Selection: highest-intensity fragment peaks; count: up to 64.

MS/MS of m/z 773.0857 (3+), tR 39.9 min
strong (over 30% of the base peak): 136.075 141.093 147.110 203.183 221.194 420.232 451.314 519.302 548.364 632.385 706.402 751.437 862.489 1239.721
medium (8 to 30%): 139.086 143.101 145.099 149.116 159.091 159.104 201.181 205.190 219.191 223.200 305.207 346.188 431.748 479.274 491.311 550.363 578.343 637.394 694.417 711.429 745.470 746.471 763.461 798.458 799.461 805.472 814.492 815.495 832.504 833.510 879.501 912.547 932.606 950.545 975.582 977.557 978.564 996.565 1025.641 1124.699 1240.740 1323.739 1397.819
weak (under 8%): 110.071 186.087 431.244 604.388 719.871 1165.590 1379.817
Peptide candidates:
1) (itraq8)-SSVQVGLYDNAQGGWK(itraq8) [confident]
Chemical formula: C89[13C]14H161N27[15N]2O31; Calculated monoisotopic mass: 2316.2324 Da; Precursor mass error: +1.3 ppm; Bond coverage: 12 of 15; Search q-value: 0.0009; Protein: Beta-1,3-glucan-binding protein (C7M84_006714, A0A3R7PKG4); Protein positions: 851-866; Taxon: Penaeus vannamei; Observed mass: 2316.235 Da
Fragment matches: 451.314 y1; 637.394 y2; 694.417 y3; 751.437 y4; 879.501 y5; 950.545 y6; 479.274 b2; 578.343 b3; 706.402 b4; 805.472 b5; 862.489 b6; 975.582 b7; 719.871 y10-17^2; 136.075 immonium Y; 159.091 immonium W

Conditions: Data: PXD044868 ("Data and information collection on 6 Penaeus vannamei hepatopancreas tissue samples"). Taxon: Penaeus vannamei. Conditions of this sample: material: hepatopancreas; treatment: white spot syndrome virus infection; time: 12 h post infection. Digestion of the proteins employed trypsin. Instrument for these spectra: Q Exactive HF.